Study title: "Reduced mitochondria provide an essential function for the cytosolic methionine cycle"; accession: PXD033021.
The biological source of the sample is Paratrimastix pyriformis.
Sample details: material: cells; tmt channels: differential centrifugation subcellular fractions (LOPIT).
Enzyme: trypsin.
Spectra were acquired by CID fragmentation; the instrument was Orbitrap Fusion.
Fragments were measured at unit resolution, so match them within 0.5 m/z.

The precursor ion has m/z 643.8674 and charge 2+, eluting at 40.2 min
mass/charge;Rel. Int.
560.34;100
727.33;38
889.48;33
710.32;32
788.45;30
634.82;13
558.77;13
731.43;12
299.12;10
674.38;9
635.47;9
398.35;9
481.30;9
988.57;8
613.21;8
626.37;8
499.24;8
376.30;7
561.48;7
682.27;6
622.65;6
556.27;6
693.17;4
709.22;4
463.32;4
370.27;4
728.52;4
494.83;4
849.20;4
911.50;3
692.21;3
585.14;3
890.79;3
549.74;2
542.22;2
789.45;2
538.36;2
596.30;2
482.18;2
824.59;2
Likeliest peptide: VAQVTGGNPSK(+229.16) 0.99
Theoretical neutral mass: 1285.7193 Da | Precursor error: +0.7 ppm | Share of listed intensity explained: 86% | Bond coverage: 9 of 10 | Protein: Ribosomal protein L35 (PAPYR_811, A0ABQ8UV86) | Protein positions: 33-43 | Protein's organism: Paratrimastix pyriformis | Neutral mass: 1285.720 Da
Assigned peaks:
ion	m/z
b3	299.12
a4	370.27
y1	376.30
b4	398.35
y2	463.32
b5-18	481.30
y8^2	494.83
b5	499.24
b6-18	538.36
b6	556.27
y9^2	558.77
y3	560.34
y3+i	561.48
b7-17	596.30
b7	613.21
prec-18^2	634.82
y4	674.38
b8-17	710.32
b8	727.33
b8+i	728.52
y5	731.43
y6	788.45
y6+i	789.45
y7	889.48
b10	911.50
y8	988.57